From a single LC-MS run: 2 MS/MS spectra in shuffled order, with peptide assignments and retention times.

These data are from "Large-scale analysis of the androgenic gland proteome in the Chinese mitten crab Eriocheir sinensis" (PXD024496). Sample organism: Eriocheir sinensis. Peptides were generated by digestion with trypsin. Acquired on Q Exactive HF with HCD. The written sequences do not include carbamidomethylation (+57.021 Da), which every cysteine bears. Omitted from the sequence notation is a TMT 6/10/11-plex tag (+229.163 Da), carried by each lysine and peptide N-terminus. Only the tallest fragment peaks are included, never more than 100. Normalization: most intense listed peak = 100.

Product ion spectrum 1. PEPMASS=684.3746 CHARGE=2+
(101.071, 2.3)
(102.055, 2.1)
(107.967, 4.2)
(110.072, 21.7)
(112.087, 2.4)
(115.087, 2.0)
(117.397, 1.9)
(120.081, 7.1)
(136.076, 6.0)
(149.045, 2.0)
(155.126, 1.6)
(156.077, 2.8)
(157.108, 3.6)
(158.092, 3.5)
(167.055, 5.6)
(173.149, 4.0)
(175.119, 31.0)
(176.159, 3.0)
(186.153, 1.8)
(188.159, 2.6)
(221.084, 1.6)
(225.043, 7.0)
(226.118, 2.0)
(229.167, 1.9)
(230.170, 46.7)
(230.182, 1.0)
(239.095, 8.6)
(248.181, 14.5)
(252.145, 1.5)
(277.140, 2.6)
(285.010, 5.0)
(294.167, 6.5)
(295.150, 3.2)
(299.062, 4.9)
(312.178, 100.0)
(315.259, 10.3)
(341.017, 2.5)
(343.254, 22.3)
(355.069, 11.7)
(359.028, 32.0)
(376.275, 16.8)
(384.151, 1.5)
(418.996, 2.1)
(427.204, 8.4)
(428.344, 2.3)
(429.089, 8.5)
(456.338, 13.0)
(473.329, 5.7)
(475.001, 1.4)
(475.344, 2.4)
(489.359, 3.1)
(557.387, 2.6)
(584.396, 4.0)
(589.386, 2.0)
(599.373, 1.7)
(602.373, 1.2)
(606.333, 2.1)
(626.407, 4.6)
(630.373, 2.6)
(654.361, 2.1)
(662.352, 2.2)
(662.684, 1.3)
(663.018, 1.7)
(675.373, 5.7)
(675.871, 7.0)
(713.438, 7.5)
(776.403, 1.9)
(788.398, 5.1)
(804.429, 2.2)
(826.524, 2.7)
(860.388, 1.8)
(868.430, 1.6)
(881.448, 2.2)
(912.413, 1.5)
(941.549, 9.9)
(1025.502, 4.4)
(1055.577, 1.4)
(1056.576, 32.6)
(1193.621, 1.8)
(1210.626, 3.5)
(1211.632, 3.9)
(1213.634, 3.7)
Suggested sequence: LLQELN[+0.9840]DHR
P(correct): 0.99
Peak labels: {"175.119": "y1", "312.178": "y2", "427.204": "y3", "912.413": "y7", "1025.502": "y8", "343.254": "b1", "456.338": "b2", "584.396": "b3", "713.438": "b4", "826.524": "b5", "941.549": "b6", "1056.576": "b7", "157.108": "y1-H2O", "158.092": "y1-NH3", "294.167": "y2-H2O", "295.150": "y2-NH3", "315.259": "a1", "428.344": "a2", "675.373": "precursor-H2O++", "101.071": "Imm-Q", "102.055": "Imm-E", "110.072": "Imm-H", "112.087": "Imm-R-NH3", "230.170": "intact tag", "675.871": "precursor-H2O++ M+1"}
Elution time: 37.0 minutes

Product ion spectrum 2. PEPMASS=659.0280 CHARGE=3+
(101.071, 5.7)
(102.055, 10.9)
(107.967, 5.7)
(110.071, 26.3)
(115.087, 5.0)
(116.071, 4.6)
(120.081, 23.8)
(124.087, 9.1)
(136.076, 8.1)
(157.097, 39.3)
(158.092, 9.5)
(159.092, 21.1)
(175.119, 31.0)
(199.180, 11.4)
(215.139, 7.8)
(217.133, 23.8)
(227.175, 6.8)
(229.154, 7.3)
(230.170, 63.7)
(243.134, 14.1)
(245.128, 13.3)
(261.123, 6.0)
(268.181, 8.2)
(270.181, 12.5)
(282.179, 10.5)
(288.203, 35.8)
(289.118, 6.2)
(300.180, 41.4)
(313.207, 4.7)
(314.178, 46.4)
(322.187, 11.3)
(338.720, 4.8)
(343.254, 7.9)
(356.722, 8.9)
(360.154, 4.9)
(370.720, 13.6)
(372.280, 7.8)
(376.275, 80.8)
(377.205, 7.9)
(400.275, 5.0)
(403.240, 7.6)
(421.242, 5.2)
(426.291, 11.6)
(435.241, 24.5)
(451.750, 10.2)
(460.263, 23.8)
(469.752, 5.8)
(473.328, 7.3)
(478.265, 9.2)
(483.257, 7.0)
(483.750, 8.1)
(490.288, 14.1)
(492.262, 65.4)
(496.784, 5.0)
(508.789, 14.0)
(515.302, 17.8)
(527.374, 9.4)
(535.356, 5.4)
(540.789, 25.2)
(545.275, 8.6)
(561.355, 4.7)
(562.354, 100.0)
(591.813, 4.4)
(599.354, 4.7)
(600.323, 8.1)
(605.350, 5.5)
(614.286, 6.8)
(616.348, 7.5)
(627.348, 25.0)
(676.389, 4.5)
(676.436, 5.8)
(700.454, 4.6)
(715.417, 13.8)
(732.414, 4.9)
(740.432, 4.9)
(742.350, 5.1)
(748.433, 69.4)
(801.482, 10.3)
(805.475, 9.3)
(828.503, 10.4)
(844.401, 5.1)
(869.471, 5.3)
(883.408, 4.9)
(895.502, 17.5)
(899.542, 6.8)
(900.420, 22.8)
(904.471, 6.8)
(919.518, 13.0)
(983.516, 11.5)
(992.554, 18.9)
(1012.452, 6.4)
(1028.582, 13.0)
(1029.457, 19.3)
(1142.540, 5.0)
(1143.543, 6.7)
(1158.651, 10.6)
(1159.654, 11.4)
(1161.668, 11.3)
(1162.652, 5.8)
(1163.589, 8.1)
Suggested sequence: M[+15.9949]IHLENPFWWK
P(correct): 0.99
Peak labels: {"376.275": "y1", "562.354": "y2", "748.433": "y3", "895.502": "y4", "992.554": "y5", "496.784": "y5++", "377.205": "b1", "490.288": "b2", "627.348": "b3", "314.178": "b3++", "740.432": "b4", "370.720": "b4++", "869.471": "b5", "435.241": "b5++", "983.516": "b6", "492.262": "b6++", "540.789": "b7++", "426.291": "b2-CH4SO", "676.436": "b4-CH4SO", "805.475": "b5-CH4SO", "919.518": "b6-CH4SO", "483.257": "b6-H2O++", "483.750": "b6-NH3++", "599.354": "a3", "215.139": "int. LE-CO", "217.133": "int. PF-CO", "243.134": "int. LE", "245.128": "int. PF", "102.055": "Imm-E", "110.071": "Imm-H", "120.081": "Imm-F", "159.092": "Imm-W", "230.170": "intact tag"}
Elution time: 51.2 minutes